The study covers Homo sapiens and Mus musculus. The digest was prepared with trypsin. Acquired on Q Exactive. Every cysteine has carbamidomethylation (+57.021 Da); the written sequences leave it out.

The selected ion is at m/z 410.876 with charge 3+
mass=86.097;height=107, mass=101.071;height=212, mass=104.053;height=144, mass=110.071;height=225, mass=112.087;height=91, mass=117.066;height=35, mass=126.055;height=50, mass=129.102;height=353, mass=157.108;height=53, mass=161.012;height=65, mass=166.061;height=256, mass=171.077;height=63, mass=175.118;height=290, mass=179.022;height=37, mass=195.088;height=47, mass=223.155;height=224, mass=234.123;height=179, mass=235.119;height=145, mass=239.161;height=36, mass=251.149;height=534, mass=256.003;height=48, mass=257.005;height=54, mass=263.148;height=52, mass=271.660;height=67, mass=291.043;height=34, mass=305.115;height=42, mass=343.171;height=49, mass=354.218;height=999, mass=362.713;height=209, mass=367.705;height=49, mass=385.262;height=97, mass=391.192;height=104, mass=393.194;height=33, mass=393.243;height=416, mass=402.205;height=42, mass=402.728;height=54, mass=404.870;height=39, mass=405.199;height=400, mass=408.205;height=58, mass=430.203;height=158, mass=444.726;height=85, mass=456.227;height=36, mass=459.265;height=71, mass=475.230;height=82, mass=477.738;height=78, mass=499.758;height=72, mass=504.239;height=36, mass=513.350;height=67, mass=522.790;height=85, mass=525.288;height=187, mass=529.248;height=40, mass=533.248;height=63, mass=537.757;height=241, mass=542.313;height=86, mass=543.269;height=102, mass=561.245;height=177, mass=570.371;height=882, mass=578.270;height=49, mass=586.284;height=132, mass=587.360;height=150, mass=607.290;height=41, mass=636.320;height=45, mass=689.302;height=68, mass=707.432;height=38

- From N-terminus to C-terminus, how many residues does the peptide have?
  The peptide is 10 residues long.

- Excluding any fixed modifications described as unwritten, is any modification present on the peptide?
  Modifications to report: none.

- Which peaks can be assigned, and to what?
  101.071 imm. Q | 104.053 imm. M | 112.087 imm. R-NH3 | 157.108 y1-H2O+ | 175.118 y1+ | 263.148 y4-NH3++ | 271.660 y4++ | 343.171 b3+ | 402.205 a4+ | 404.870 precursor-H2O+++ | 405.199 precursor-NH3+++ | 430.203 b4+ | 444.726 y7++ | 525.288 y4-NH3+ | 529.248 y9-NH3++ | 533.248 a5+ | 537.757 y9++ | 542.313 y4+ | 561.245 b5+ | 689.302 b6+

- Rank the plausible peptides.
  RGESMQPNRR (confidence 0.99)

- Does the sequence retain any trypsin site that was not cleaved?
  Missed cleavage count: 2; located after R1 and R9.

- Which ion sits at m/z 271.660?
  mz=271.660; ion=y4++; description=the last 4 residues (PNRR), charge 2+

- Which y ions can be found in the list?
  y1, y4, y7 and y9.